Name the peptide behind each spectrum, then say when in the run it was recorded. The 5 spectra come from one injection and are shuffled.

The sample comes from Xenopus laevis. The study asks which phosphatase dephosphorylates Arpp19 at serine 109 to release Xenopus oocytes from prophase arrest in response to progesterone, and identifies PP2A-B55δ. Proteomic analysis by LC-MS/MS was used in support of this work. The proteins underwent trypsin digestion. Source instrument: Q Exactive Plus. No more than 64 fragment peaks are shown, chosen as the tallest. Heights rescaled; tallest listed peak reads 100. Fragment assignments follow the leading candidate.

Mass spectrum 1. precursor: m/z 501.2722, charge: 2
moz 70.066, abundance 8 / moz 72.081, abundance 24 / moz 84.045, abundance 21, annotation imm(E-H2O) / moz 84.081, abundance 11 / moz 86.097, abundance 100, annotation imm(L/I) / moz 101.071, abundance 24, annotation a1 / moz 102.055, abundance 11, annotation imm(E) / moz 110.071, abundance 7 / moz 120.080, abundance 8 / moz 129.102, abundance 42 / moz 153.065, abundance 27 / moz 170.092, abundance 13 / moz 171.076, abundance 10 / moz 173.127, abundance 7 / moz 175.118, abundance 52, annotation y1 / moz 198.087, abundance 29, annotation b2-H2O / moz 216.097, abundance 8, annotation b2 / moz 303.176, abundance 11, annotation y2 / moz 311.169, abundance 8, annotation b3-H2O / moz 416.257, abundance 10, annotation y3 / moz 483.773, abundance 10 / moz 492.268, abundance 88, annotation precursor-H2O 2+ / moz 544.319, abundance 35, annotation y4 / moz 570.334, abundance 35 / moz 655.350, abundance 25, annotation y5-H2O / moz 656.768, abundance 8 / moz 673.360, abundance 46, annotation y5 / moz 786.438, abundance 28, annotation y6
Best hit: QSIEQLQR
Reliability: 0.99
tR = 28.6 min

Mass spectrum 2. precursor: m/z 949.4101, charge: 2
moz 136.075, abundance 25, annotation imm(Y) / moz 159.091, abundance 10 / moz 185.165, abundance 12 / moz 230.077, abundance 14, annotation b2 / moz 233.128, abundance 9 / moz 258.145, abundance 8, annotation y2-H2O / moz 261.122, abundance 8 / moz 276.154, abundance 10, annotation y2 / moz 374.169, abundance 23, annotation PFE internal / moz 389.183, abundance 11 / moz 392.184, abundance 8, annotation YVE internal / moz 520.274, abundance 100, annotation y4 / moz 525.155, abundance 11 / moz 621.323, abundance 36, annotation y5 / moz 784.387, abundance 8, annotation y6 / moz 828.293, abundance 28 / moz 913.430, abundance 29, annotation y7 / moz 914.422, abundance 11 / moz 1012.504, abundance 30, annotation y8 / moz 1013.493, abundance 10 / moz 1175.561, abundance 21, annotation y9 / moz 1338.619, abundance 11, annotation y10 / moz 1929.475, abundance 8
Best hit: DNGDGTYYVEYTPFEK
Reliability: 0.99
tR = 58.5 min

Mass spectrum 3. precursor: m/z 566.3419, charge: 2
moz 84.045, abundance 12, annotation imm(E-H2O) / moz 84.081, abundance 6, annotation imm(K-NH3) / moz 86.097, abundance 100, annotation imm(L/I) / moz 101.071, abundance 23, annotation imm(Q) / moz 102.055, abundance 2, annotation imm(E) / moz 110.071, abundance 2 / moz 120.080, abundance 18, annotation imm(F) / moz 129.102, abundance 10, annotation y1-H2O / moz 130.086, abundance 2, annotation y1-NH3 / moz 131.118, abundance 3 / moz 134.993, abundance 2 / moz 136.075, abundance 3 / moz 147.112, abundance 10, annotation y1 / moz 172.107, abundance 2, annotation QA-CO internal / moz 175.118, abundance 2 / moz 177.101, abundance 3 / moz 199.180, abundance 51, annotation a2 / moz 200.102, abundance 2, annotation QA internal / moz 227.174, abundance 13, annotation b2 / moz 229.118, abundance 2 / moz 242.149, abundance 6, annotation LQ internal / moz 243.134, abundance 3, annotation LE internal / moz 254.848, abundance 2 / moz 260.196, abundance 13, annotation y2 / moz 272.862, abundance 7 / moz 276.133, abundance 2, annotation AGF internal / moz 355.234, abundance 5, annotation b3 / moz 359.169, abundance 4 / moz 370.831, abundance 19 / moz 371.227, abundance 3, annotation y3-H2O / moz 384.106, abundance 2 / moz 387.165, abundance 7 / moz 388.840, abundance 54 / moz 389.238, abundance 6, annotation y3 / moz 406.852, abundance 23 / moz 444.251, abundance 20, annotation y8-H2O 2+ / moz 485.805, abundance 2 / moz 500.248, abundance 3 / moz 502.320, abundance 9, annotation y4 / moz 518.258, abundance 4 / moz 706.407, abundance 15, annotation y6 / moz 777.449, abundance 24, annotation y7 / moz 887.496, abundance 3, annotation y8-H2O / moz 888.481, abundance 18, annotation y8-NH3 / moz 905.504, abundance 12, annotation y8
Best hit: LLQAGFLELK
Reliability: 0.99
tR = 57.8 min

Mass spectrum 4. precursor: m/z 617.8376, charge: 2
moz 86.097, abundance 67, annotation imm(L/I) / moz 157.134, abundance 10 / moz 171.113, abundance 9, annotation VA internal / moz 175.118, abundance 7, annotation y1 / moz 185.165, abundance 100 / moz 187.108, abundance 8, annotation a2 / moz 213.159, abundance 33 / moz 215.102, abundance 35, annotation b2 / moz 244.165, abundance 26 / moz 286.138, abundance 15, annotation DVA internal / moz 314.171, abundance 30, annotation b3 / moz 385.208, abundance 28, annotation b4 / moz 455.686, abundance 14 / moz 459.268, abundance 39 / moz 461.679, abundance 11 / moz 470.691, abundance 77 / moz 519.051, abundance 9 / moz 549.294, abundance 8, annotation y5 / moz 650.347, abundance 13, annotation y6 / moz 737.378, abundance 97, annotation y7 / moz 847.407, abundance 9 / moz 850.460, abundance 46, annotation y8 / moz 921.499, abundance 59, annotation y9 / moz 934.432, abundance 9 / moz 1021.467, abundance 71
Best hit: VDVAISTSSLSR
Reliability: 0.99
Probable second peptide in the scan: LVSSSWDGNLR, charge 2, m/z 617.31; its peaks: b2 213.16, y4 459.27, y7 847.41, y8 934.43, y9 1021.47
tR = 36.2 min

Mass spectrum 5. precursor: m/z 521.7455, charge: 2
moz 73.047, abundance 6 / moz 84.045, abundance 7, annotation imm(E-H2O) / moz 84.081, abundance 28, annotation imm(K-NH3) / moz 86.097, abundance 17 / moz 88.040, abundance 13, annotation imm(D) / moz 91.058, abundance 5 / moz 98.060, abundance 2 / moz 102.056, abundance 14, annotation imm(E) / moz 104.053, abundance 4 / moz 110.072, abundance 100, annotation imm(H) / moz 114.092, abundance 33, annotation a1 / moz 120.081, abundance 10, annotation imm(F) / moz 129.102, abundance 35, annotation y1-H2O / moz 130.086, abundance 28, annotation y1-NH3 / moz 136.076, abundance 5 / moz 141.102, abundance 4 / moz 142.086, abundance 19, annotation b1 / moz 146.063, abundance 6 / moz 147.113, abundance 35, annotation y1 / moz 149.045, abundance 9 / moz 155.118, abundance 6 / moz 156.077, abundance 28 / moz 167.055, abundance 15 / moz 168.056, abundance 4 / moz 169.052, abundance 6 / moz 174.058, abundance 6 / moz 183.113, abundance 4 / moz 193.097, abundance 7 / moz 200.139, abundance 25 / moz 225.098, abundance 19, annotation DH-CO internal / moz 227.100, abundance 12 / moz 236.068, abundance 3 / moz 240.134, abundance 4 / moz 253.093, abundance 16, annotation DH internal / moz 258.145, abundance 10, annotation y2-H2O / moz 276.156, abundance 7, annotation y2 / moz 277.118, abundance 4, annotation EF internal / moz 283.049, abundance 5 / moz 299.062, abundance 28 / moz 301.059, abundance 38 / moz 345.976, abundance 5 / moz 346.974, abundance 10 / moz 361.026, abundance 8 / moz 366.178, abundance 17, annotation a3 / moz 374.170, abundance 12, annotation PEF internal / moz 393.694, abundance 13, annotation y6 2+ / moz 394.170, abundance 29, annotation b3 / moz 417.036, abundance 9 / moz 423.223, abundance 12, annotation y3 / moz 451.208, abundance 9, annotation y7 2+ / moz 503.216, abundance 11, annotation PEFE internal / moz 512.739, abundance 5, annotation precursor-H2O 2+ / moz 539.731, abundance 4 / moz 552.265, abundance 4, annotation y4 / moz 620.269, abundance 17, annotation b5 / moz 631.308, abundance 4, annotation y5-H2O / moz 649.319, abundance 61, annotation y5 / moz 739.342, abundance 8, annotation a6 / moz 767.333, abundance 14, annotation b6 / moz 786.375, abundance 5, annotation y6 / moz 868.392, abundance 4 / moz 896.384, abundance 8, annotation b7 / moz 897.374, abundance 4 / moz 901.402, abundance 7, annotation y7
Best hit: [Acetyl]-VDHPEFEK
Reliability: 0.99
tR = 25.3 min